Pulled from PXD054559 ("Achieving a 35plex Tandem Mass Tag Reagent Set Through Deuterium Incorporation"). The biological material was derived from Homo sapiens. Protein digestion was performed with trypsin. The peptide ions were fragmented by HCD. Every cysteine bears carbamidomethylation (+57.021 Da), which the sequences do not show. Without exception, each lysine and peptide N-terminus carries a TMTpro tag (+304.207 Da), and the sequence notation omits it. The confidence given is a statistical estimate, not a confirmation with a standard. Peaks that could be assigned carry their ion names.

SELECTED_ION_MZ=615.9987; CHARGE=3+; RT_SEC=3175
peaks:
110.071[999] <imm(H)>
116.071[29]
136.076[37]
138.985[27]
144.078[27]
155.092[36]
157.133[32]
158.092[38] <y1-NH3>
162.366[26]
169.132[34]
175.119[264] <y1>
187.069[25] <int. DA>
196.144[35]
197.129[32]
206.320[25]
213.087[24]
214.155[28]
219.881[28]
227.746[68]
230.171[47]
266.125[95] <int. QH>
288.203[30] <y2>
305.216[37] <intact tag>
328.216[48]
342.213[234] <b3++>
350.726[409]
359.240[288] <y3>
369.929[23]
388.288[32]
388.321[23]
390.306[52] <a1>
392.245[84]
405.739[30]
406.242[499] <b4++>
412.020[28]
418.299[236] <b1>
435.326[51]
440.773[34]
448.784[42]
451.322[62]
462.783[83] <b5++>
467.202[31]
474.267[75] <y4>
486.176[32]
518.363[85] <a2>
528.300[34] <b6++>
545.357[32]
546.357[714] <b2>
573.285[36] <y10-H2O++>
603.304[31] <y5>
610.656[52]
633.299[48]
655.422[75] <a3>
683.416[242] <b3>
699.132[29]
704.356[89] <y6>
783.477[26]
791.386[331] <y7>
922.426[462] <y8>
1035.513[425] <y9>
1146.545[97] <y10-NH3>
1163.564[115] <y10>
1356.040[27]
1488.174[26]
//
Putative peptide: LQHQLMSTEDALR, 99%
PTMs: only the fixed ones
Elemental formula: C72[13C]7H133N21[15N]2O25S
Calculated mass: 1844.9739 Da
Mass error: +0.2 ppm
Intensity explained: 77%
Cleavages seen: 12 of 12
Source protein: CAP-Gly domain-containing linker protein 2 (CLIP2, Q9UDT6)
Organism: Homo sapiens
Stretches of unproven order: none